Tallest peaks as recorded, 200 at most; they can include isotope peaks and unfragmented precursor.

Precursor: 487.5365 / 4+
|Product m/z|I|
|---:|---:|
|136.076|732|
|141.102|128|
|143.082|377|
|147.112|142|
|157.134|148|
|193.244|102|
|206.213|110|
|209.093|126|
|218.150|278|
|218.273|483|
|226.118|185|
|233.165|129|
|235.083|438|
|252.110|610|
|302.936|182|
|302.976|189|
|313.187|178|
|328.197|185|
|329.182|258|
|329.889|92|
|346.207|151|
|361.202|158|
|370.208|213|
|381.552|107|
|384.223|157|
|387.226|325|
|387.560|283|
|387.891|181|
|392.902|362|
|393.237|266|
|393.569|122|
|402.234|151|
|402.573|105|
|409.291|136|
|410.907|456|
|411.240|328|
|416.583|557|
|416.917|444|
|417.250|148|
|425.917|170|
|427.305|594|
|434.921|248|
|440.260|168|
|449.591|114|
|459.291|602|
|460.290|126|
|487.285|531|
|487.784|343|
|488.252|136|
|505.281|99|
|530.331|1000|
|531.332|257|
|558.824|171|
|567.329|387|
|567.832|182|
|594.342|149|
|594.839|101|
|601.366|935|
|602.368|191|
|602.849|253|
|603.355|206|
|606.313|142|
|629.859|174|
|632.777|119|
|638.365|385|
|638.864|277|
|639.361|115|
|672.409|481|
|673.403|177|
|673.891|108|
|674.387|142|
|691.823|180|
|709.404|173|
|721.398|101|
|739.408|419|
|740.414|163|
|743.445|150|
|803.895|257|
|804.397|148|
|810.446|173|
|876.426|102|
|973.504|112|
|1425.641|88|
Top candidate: NHKLRVDKAAAAAAALQAK (confident)
PTMs: none | Molecular formula: C84H147N29O24 | Mass error: -0.2 ppm | Observed mass: 1946.117 Da | Order not shown by the fragments: N1-H2, K3-A10
Assignments:
y5: 530.331
y6: 601.366
b2: 252.110
y4: 459.291
y7: 672.409
b2-NH3: 235.083
b10^2+: 567.329
b12^2+: 638.365
int. AA: 143.082
y2: 218.150
b12^2+ isotope: 638.864
y3-NH3: 329.182
y5 isotope: 531.332
b11^2+: 602.849
b11^2+ isotope: 603.355
y6 isotope: 602.368
y7-NH3^2+: 328.197
b10^2+ isotope: 567.832
int. ALQ: 313.187
b12-NH3^2+: 629.859
b14^2+: 709.404
b10-NH3^2+: 558.824
b12^3+: 425.917
int. AALQ: 384.223
y3: 346.207
b11^3+: 402.234
y8: 743.445
b11-NH3^2+: 594.342
b13^2+ isotope: 674.387
y1: 147.112
y4 isotope: 460.290
b12^2+ 2nd isotope: 639.361
b13^3+: 449.591
b13^2+: 673.891
b11-NH3^2+ isotope: 594.839

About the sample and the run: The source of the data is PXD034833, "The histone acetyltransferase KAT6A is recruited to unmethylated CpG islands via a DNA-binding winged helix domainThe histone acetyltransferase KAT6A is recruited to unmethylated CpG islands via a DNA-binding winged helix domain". This one is from Homo sapiens. Experimental condition: strain: HEK293; material: cells; extract: FLAG immunoprecipitation. The digestion used trypsin. The measurements used Q Exactive HF as the mass spectrometer and HCD for fragmentation.